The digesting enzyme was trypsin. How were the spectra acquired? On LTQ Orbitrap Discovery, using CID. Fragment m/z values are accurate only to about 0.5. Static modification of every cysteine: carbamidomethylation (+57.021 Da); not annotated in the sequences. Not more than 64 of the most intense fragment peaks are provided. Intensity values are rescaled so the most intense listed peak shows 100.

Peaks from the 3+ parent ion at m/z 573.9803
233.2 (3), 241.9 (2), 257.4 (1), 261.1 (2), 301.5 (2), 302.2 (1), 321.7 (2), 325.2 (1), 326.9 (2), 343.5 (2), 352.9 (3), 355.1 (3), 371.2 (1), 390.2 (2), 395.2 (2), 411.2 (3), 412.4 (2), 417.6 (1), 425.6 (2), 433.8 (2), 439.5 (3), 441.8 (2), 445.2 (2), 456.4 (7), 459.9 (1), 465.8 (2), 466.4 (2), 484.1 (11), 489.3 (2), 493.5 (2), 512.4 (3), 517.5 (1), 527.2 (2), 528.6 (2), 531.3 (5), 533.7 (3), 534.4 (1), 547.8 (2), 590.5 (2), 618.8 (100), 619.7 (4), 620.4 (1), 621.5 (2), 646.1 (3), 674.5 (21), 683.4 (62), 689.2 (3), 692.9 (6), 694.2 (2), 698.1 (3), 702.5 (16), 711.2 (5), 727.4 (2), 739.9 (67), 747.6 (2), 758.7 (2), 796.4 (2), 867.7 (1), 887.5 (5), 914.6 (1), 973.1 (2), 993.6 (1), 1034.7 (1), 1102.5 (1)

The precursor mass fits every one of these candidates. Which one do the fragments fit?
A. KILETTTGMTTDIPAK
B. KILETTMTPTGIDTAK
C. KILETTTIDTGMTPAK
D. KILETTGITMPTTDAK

It's B: KILETTMTPTGIDTAK. Counting the matched b and y ions gives 10 for A, 15 for B, 13 for C and 13 for D.

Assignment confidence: 0.95
Ion assignments: y12 2+ = 618.8; y14 2+ = 739.9; y13 2+ = 683.4; y13-H2O 2+ = 674.5; b4 = 484.1; b3 = 355.1; b4-H2O = 466.4; y15 2+ = 796.4